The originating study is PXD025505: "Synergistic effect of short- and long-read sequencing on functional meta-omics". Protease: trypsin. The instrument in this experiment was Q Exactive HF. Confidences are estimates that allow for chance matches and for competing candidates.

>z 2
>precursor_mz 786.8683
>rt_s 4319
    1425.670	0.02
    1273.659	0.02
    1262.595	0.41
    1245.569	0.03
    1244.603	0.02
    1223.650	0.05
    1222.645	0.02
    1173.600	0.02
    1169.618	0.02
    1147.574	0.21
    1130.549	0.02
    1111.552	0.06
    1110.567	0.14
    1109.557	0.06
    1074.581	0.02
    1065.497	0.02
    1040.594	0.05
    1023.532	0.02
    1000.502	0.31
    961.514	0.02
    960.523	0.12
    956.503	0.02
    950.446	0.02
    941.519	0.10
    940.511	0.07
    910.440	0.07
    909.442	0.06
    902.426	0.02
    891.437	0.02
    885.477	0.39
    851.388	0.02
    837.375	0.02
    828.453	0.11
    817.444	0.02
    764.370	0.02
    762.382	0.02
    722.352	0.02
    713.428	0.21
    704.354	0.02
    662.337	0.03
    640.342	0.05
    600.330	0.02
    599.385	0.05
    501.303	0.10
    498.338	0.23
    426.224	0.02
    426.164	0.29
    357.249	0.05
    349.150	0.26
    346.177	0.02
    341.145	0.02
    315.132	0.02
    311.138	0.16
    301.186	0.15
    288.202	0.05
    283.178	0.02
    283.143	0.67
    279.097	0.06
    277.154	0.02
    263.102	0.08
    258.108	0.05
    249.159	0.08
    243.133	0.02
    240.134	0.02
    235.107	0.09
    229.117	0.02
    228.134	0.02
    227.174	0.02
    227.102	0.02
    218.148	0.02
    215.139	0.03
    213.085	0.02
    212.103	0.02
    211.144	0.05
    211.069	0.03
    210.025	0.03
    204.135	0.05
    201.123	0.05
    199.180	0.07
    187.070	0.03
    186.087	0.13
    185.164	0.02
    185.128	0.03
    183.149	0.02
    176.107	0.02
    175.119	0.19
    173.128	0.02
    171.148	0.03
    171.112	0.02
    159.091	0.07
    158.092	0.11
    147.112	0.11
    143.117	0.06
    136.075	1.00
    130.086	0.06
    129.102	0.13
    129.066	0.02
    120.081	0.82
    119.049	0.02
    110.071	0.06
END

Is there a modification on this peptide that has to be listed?
None.

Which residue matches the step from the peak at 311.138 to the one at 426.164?
The gap amounts to 115.026; the matching residue is aspartate (D) at residue mass 115.027.

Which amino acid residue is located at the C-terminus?
The residue is arginine (R).

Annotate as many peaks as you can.
175.119 [y(1) +R] | 288.202 [y(2) +I] | 498.338 [y(4) +PI] | 599.385 [y(5) +T] | 713.428 [y(6) +N] | 828.453 [y(7) +D] | 885.477 [y(8) +G] | 1000.502 [y(9) +D] | 1147.574 [y(10) +F] | 1262.595 [y(11) +D] | 1425.670 [y(12) +Y] | 311.138 [b(2) +FY] | 426.164 [b(3) +D] | 158.092 [y(1)-NH3] | 1130.549 [y(10)-NH3] | 1245.569 [y(11)-NH3] | 283.143 [a(2)] | 183.149 [internal PI-CO] | 199.180 [internal II-CO] | 211.144 [internal PI] | 227.174 [internal II] | 235.107 [internal DF-CO] | 263.102 [internal DF] | 279.097 [internal YD] | 120.081 [imm. F] | 136.075 [imm. Y]

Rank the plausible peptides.
FYDFDGDNTPIIR (0.99)

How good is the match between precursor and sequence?
theoretical_mz=786.8701; error=-2.3 ppm.

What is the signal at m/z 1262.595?
m/z 1262.595 is labelled y(11), which refers to the last 11 residues (DFDGDNTPIIR), charge 1+.

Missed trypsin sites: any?
Missed cleavages: none.

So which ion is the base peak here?
Peak at m/z 136.075, assigned imm. Y: the immonium ion of tyrosine.